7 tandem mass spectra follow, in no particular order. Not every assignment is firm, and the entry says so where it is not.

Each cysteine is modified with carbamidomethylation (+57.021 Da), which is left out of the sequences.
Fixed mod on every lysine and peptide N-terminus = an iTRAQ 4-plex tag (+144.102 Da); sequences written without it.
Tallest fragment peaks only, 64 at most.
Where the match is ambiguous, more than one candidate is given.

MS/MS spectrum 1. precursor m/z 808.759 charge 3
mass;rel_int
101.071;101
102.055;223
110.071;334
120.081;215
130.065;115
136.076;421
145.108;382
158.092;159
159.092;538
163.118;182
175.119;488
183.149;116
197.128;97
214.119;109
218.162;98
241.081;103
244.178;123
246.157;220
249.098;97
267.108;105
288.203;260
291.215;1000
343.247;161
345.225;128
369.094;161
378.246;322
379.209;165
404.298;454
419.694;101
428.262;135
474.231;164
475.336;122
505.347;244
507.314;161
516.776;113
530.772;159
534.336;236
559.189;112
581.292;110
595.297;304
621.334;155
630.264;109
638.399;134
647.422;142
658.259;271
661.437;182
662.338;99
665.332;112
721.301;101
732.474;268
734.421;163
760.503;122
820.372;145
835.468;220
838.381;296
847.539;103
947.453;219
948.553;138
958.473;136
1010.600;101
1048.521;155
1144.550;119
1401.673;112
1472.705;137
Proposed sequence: ETREETGIEASQLTIIEGFR via the M+1 peak
Match confidence: highly likely, 90%
Explained intensity: 28%
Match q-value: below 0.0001
Peak assignments:
y1: 175.119
y3: 379.209
y5: 621.334
y6: 734.421
y7: 835.468
y8: 948.553
b7: 947.453
b7++: 474.231
b8++: 530.772
b9++: 595.297
y1-NH3: 158.092
a1: 246.157
Imm-Q: 101.071
Imm-E: 102.055
Imm-F: 120.081
whole tag: 145.108

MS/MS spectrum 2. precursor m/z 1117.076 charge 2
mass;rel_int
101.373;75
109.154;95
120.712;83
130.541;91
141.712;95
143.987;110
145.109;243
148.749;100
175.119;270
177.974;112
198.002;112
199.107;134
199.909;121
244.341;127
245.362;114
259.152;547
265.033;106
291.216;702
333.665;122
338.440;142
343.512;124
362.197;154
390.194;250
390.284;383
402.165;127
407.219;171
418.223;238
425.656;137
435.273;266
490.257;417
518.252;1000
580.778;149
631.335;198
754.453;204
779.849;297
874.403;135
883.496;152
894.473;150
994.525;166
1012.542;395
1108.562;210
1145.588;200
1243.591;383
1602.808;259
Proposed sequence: NMQIGASLFDEEGATIVK with a sodium ion in place of a proton (+21.982 Da) (unlocalised)
Match confidence: about even, 40%
Close rivals: other (about even, 60%)
Peak assignments:
y1: 291.216
y2: 390.284
y7: 883.496
y8: 1012.542
y14: 1602.808
b1: 259.152
b2: 390.194
b3: 518.252
b4: 631.335
y8-H2O: 994.525
a2: 362.197
a3: 490.257
precursor-NH3++: 1108.562
whole tag: 145.109

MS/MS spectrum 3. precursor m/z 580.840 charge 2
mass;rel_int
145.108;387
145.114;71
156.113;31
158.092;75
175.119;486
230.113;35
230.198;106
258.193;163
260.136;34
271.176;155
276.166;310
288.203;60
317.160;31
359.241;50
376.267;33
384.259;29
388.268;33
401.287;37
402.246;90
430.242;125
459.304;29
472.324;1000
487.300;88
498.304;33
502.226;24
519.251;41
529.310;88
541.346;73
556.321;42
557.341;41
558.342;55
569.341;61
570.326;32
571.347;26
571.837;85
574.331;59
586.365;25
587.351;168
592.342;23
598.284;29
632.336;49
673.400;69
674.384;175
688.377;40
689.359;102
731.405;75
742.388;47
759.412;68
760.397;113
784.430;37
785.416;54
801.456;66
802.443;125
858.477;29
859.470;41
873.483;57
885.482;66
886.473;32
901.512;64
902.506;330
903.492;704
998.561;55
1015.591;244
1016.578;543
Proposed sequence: ITQSN[+0.9840]AILR
Match confidence: almost certain, 99%
Explained intensity: 60%
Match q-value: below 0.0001
Peak assignments:
y1: 175.119
y2: 288.203
y3: 401.287
y4: 472.324
y5: 587.351
y6: 674.384
y7: 802.443
y8: 903.492
b1: 258.193
b2: 359.241
b3: 487.300
b4: 574.331
b5: 689.359
b6: 760.397
b7: 873.483
y1-NH3: 158.092
y2-NH3: 271.176
y3-NH3: 384.259
y5-NH3: 570.326
y7-H2O: 784.430
y7-NH3: 785.416
y8-H2O: 885.482
b4-H2O: 556.321
b6-H2O: 742.388
a1: 230.198
a3: 459.304
precursor-H2O++: 571.837
internal TQ: 230.113
whole tag: 145.108

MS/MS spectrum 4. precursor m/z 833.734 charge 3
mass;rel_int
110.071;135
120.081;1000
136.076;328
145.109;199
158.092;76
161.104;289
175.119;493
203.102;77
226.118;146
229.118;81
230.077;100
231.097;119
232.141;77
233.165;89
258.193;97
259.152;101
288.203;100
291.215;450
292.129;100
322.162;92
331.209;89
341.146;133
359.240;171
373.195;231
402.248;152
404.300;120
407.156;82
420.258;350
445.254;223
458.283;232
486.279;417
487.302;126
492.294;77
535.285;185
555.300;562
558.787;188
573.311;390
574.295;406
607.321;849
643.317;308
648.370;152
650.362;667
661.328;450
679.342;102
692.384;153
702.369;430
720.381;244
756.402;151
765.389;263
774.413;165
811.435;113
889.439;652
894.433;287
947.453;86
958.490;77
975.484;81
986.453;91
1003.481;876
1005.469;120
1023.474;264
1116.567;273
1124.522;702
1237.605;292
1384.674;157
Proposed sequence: ISFDPQDTFESEFYLDEK via the M+1 peak
Match confidence: almost certain, 99%
Explained intensity: 26%
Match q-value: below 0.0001
Peak assignments:
y1: 291.215
y2: 420.258
y3: 535.285
y4: 648.370
y5: 811.435
b1: 258.193
b3: 492.294
b4: 607.321
b7: 947.453
y2-H2O: 402.248
internal DPQ: 341.146
Imm-F: 120.081
Imm-Y: 136.076
whole tag: 145.109

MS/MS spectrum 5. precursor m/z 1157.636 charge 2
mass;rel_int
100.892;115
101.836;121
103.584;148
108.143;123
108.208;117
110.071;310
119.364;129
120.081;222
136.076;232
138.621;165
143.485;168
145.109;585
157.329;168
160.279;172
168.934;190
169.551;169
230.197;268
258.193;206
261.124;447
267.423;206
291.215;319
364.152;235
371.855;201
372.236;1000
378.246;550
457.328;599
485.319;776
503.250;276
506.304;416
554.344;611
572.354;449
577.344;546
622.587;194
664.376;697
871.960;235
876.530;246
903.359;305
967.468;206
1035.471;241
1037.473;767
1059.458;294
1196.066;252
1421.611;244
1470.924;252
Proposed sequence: LNLSPYLESFEVISAGASK via the M+1 peak
Match confidence: almost certain, 99%
Explained intensity: 61%
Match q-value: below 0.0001
Peak assignments:
y1: 291.215
y2: 378.246
y4: 506.304
y5: 577.344
y6: 664.376
y8: 876.530
b1: 258.193
b2: 372.236
b3: 485.319
b4: 572.354
b4-H2O: 554.344
a1: 230.197
a3: 457.328
internal PY: 261.124
internal ESF: 364.152
internal PYLE: 503.250
Imm-F: 120.081
Imm-Y: 136.076
whole tag: 145.109

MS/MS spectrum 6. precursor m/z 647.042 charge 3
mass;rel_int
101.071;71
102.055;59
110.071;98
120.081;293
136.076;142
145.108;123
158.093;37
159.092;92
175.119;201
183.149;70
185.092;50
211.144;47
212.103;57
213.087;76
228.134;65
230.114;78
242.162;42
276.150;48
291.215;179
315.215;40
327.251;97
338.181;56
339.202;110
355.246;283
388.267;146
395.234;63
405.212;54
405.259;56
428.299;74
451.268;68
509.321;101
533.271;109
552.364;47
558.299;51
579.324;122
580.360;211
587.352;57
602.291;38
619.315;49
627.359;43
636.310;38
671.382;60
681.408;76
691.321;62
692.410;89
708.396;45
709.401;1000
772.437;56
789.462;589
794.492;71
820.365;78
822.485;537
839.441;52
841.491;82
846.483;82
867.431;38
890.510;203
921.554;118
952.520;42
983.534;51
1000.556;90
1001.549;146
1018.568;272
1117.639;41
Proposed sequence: PLPGAELVQTPLQLYR
Match confidence: almost certain, 99%
Explained intensity: 73%
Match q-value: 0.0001
Peak assignments:
y1: 175.119
y2: 338.181
y3: 451.268
y4: 579.324
y5: 692.410
y6: 789.462
y6++: 395.234
y7: 890.510
y8: 1018.568
y9: 1117.639
b1: 242.162
b2: 355.246
b4: 509.321
b5: 580.360
b6: 709.401
b7: 822.485
b8: 921.554
y1-NH3: 158.093
y6-NH3: 772.437
y8-H2O: 1000.556
y8-NH3: 1001.549
y11-H2O++: 671.382
a2: 327.251
a5: 552.364
a6: 681.408
a7: 794.492
internal LP-CO: 183.149
internal LP: 211.144
internal QT-H2O: 212.103
internal VQ: 228.134
internal QT: 230.114
internal PLQ: 339.202
internal QLY: 405.212
Imm-Q: 101.071
Imm-E: 102.055
Imm-Y: 136.076
whole tag: 145.108

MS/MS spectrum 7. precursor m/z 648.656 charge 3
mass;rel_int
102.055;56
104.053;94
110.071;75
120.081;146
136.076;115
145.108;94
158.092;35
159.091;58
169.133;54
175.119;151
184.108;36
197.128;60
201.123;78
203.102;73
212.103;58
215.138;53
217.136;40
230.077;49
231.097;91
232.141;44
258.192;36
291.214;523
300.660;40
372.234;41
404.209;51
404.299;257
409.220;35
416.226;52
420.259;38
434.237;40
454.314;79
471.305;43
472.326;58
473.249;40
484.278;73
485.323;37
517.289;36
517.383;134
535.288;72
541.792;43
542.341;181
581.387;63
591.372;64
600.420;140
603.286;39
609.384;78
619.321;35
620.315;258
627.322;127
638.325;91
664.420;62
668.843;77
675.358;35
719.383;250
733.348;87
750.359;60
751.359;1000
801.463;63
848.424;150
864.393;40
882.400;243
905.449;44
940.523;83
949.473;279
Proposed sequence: STTTTDMITEVGT[-18.0106]AFSR
Match confidence: more likely than not, 80%
Close rivals: STTTTDMITEVGTAFS[-18.0106]R (less likely, 5%); other (less likely, 15%)
Too few site-determining ions to place the modification firmly.
Peak assignments (top candidate):
y1: 175.119
y3: 409.220
y6: 620.315
y7: 719.383
y8: 848.424
y9: 949.473
b1: 232.141
b3: 434.237
b4: 535.288
b6: 751.359
b7: 882.400
y1-NH3: 158.092
y6-NH3: 603.286
b3-H2O: 416.226
b6-H2O: 733.348
b7-H2O: 864.393
internal IT-H2O: 197.128
internal TT: 203.102
internal GT[-18.0106]A: 212.103
internal IT: 215.138
internal TE: 231.097
Imm-E: 102.055
Imm-M: 104.053
Imm-F: 120.081
whole tag: 145.108

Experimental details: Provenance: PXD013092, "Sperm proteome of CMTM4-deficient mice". The sample originates from Mus musculus. Conditions of this sample: material: sperm; itraq mix: Cmtm4 knockout and wild type. enzyme=trypsin. The data come from Q Exactive.